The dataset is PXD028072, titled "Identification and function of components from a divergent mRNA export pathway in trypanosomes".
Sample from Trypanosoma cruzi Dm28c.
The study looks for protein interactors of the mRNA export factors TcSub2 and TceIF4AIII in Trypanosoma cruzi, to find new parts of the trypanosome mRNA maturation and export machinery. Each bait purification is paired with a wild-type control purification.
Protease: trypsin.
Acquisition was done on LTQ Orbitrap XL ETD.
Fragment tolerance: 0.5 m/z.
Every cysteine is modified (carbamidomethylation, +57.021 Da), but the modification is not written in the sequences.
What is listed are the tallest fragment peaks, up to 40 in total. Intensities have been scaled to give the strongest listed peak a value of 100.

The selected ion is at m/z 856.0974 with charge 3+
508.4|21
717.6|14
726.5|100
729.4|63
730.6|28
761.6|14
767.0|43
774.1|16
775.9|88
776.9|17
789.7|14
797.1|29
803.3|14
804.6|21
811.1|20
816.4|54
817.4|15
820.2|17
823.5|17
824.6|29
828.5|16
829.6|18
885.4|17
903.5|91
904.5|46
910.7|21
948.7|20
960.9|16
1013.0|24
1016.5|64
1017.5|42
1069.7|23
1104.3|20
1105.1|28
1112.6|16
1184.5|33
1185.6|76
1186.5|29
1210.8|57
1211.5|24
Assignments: [(729.4, "y7"), (816.4, "y8 +S"), (903.5, "y9 +S"), (1016.5, "y10 +I"), (804.6, "y15^2"), (726.5, "b13^2"), (775.9, "b14^2 +V"), (1210.8, "b23^2"), (885.4, "y9-H2O"), (767.0, "b14-H2O^2"), (823.5, "b15-H2O^2"), (803.3, "a8"), (730.6, "y7 iso1"), (817.4, "y8 iso1"), (904.5, "y9 iso1"), (1017.5, "y10 iso1")]
ID: SEVVEATDKDFDDVISSGEIALVK
Conf.: 0.90
Molecular formula: C111H180N26O43
Monoisotopic mass: 2565.2698 Da
Precursor error: +0.2 ppm
Intensity explained: 58%
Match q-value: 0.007
Observed mass: 2565.270 Da
Specificity: one end was not made by the enzyme
Order not shown by the fragments: S1-K9, D10-D13, G18-V23